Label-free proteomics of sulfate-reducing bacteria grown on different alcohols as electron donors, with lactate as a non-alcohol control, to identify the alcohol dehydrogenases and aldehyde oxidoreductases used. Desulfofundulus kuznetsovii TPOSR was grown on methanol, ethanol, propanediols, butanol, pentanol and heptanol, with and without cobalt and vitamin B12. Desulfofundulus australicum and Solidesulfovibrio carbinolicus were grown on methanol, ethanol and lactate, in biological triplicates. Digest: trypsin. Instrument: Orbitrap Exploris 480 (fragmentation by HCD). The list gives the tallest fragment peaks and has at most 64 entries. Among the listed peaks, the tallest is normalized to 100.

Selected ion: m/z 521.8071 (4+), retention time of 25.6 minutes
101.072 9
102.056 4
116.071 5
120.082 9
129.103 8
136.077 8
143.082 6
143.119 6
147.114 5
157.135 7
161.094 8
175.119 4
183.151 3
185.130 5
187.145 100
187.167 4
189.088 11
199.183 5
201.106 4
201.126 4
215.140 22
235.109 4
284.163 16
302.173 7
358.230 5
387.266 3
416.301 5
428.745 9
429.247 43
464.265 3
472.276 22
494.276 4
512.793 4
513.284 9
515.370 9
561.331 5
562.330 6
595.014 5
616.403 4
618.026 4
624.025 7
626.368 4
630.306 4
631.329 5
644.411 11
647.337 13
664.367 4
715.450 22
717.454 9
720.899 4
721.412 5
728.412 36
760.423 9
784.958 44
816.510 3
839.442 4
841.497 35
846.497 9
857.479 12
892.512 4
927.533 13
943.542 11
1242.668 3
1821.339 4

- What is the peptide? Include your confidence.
  TLSTLIGRPTTPMAEVIRK (secure, 99%)

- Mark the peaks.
  187.145: a2 | 784.958: y14^2 | 728.412: y13^2 | 841.497: y15^2 | 715.450: y6 | 472.276: y8^2 | 215.140: b2 | 284.163: b3-H2O | 644.411: y5 | 189.088: int(ST) | 943.542: y8 | 846.497: y7 | 515.370: y4 | 161.094: int(ST-CO) | 129.103: y1-H2O | 302.173: b3 | 624.025: y17^3 | 562.330: b11-H2O^2 | 561.331: y15^3 | 358.230: y6^2 | 595.014: y16^3 | 416.301: y3 | 147.114: y1 | 102.056: imm. E | 720.899: b14^2 | 201.126: int(LS)

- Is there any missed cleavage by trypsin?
  1: after R18.

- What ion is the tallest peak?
  The signal at m/z 187.145 corresponds to a2, namely the first 2 residues (TL), charge 1+, minus CO.